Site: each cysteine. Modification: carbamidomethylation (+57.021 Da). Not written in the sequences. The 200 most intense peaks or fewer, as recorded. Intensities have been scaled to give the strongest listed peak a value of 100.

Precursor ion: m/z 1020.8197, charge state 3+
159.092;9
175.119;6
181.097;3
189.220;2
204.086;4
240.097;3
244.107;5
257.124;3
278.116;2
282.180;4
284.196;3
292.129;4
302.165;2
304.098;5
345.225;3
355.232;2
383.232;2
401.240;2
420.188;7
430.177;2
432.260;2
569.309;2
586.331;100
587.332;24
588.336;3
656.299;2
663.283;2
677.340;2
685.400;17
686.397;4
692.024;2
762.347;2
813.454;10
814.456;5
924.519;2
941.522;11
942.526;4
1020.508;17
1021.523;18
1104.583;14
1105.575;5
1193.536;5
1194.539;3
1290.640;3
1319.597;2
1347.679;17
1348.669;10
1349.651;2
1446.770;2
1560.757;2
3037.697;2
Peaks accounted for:
- immonium W, 159.092
- y1, 175.119
- int GW, 244.107
- int QQ, 257.124
- int YN, 278.116
- b3-18, 282.180
- int YQ, 292.129
- y3, 345.225
- b4-18, 383.232
- b4, 401.240
- int YQQ, 420.188
- y4, 432.260
- y6-17, 569.309
- y6, 586.331
- y6 13C, 587.332
- y6 13C2, 588.336
- y7, 685.400
- y7 13C, 686.397
- y8, 813.454
- y8 13C, 814.456
- y9, 941.522
- y9 13C, 942.526
- y10, 1104.583
- b12, 1193.536
- b12 13C, 1194.539
- y11, 1290.640
- b14-18, 1319.597
- y12, 1347.679
- y13, 1446.770
Assignment: VSITCSGSSSNIGSYNVGWYQQVPGSGLR [high, 90%]
Elemental formula: C131H202N38O45S
Monoisotopic mass: 3059.4407 Da
Explained intensity: 75%
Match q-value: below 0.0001
Precursor neutral mass: 3059.437 Da
Order not fixed by the main ion series: V1-T4, C5-I12, G13-N16, P24-G25, G27-L28

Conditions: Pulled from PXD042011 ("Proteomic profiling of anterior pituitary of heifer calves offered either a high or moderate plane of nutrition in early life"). In terms of species, the sample is from Bos taurus. Sample conditions: material: anterior pituitary; time: 21 weeks of age. Enzyme: trypsin. Setup: Q Exactive HF, HCD.